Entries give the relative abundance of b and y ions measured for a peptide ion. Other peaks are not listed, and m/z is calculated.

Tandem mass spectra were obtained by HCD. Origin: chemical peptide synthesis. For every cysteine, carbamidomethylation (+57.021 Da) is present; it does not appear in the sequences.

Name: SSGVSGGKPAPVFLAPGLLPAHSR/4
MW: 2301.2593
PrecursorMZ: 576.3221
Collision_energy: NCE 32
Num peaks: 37
175.0713 14 b2
175.1190 2 y1
200.1086 2 y3²⁺
232.0928 20 b3
262.1510 2 y2
284.1535 26 y5²⁺
316.5189 8 y9³⁺
331.1612 13 b4
340.1979 2 y10³⁺
340.6956 5 y6²⁺
399.2099 5 y3
418.1932 3 b5
425.7483 4 y8²⁺
463.2405 4 b11²⁺
470.2470 5 y4
474.2747 86 y9²⁺
492.2892 2 y14³⁺
509.7932 19 y10²⁺
512.7747 3 b12²⁺
566.3353 2 y11²⁺
567.2997 100 y5
586.3090 6 b13²⁺
639.8695 3 y12²⁺
642.8510 3 b14²⁺
660.3311 2 b8
678.3695 2 b15²⁺
680.3839 13 y6
793.4679 4 y7
821.9750 1 y16²⁺
828.4210 4 b10
850.4894 13 y8
947.5421 46 y9
1018.5792 6 y10
1024.5422 4 b12
1131.6633 1 y11
1171.6106 4 b13
1355.7318 2 b15

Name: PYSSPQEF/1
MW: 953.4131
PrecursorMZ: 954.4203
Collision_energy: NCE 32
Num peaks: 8
166.0863 13 y1
261.1234 20 b2
348.1554 19 b3
423.1874 10 y3
435.1874 20 b4
520.2402 100 y4
607.2722 16 y5
789.3414 11 b7

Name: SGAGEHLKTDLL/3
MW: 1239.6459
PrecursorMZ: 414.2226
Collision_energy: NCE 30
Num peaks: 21
132.1019 100 y1
145.0608 86 b2
216.0979 11 b3
245.1860 26 y2
270.1141 3 b6²⁺
402.1619 2 b5
420.2529 33 y7²⁺
461.2606 8 y4
484.7742 3 y8²⁺
498.7409 25 b10²⁺
513.2849 25 y9²⁺
539.2208 12 b6
548.8035 44 y10²⁺
555.2829 3 b11²⁺
577.3142 66 y11²⁺
589.3555 26 y5
652.3049 10 b7
702.4396 19 y6
780.3999 4 b8
839.4985 13 y7
996.4745 8 b10

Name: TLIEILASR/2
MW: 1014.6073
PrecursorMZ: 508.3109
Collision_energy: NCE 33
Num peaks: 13
175.1190 5 y1
215.1390 71 b2
262.1510 4 y2
328.2231 7 b3
333.1881 16 y3
401.2451 2 y7²⁺
446.2722 33 y4
457.2657 7 b4
559.3562 52 y5
570.3497 1 b5
688.3988 89 y6
801.4828 100 y7
914.5670 2 y8